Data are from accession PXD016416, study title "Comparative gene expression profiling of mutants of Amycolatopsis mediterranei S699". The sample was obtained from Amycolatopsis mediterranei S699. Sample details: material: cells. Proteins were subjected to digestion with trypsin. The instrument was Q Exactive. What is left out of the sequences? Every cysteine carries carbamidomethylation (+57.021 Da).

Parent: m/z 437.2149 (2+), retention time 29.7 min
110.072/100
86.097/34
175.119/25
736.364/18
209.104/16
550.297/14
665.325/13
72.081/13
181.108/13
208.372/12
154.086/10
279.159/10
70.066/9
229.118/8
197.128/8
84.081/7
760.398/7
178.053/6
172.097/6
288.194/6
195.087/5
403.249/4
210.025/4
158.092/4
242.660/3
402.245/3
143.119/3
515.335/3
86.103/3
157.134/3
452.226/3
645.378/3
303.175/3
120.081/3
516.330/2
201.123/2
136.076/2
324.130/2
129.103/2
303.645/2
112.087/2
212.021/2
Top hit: HADLFDR (high)
Modified residues: none; Formula: C38H56N12O12; Precursor mass error: +1.4 ppm; Backbone bonds with an ion: 4 of 6; Source protein: L-glutamate gamma-semialdehyde dehydrogenase (RAM_13525, A0A9R0NV43); Species: Amycolatopsis mediterranei; Observed mass: 872.415 Da; Order taken from the database: L4-D6
Fragment assignments: 175.119 = y1+, 550.297 = y4+, 665.325 = y5+, 736.364 = y6+, 209.104 = b2+, 324.130 = b3+, 158.092 = y1-NH3+, 181.108 = a2+, 201.123 = internal DL-CO, 229.118 = internal DL, 86.097 = L/I immonium, 110.072 = H immonium, 112.087 = R-NH3 immonium, 120.081 = F immonium